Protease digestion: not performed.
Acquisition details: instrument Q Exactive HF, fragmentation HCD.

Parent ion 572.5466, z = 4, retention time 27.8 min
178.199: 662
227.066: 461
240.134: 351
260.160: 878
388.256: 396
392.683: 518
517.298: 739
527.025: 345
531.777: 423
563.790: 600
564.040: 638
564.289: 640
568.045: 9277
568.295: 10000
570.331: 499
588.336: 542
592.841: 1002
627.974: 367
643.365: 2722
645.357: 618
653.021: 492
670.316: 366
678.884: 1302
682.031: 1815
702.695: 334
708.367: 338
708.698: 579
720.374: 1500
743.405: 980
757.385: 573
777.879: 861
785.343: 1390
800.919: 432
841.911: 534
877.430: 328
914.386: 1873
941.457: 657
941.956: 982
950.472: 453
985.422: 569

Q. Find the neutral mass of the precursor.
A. 2286.157 Da, obtained as 4 × (m/z − 1.00728).

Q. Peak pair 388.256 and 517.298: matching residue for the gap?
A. The gap is 129.042, which matches glutamate (E), residue mass 129.043.

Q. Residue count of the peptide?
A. Length: 21 residues.

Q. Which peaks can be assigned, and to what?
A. 260.16 -> y2+; 388.26 -> y3+; 517.30 -> y4+; 588.34 -> y5+; 645.36 -> y6+; 592.84 -> y11++; 643.37 -> y12++; 678.88 -> y13++; 743.41 -> y14++; 800.92 -> y15++; 653.02 -> y18+++; 682.03 -> y19+++; 720.37 -> y20+++; 227.07 -> b2-NH3+; 670.32 -> b6-NH3+; 785.34 -> b7-NH3+; 392.68 -> b7-H2O++; 914.39 -> b8-NH3+; 985.42 -> b9-NH3+; 777.88 -> b14-NH3++; 841.91 -> b16-NH3++; 877.43 -> b17-NH3++; 941.46 -> b18-H2O++; 941.96 -> b18-NH3++; 568.05 -> parent-H2O++++; 568.30 -> parent-NH3++++

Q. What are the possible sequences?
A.
#1 QDSTRVDEATVRVNAGAEKLQ [99%]

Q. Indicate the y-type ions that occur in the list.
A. y2, y3, y4, y5, y6, y11, y12, y13, y14, y15, y18, y19 and y20.

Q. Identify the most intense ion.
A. The ion at m/z 568.295 is parent-NH3++++, corresponding to the whole peptide after loss of ammonia.